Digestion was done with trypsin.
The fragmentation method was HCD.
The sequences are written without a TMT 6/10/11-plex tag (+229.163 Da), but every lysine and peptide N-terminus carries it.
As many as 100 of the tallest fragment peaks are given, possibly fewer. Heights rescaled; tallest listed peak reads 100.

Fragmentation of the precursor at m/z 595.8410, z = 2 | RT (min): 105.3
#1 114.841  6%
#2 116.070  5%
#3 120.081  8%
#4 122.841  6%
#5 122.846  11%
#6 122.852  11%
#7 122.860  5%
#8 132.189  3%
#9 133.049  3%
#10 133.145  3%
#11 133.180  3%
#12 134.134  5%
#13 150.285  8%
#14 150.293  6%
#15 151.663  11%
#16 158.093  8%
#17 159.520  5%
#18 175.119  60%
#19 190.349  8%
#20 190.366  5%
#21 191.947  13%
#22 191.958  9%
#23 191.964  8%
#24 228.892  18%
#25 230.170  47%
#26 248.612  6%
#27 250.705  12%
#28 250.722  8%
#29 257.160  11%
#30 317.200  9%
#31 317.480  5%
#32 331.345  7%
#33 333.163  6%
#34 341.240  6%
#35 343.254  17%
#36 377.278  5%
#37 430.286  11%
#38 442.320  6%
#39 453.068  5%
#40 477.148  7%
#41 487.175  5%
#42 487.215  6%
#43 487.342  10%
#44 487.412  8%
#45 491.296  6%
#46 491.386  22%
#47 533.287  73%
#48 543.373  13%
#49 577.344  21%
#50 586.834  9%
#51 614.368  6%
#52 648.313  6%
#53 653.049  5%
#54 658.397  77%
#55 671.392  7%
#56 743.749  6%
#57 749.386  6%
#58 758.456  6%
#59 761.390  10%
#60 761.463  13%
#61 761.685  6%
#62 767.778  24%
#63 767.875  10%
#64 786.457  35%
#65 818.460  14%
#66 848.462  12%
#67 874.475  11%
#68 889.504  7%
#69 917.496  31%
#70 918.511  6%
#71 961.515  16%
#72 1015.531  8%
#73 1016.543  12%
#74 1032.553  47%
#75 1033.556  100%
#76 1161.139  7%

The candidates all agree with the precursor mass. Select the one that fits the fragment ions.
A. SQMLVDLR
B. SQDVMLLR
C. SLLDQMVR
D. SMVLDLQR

Answer: C, SLLDQMVR. Compare the matched b and y ions: 3 for A, 3 for B, 11 for C and 3 for D.

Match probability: 0.99
Fragment assignments: b4 at 658.397 | y4 at 533.287 | y1 at 175.119 | whole tag at 230.170 | b5 at 786.457 | b6 at 917.496 | b3 at 543.373 | b2 at 430.286 | y2-NH3 at 257.160 | y7 at 874.475 | y6 at 761.390 | precursor-H2O++ at 586.834 | b1 at 317.200 | y1-NH3 at 158.093 | a6 at 889.504 | a5 at 758.456 | y5 at 648.313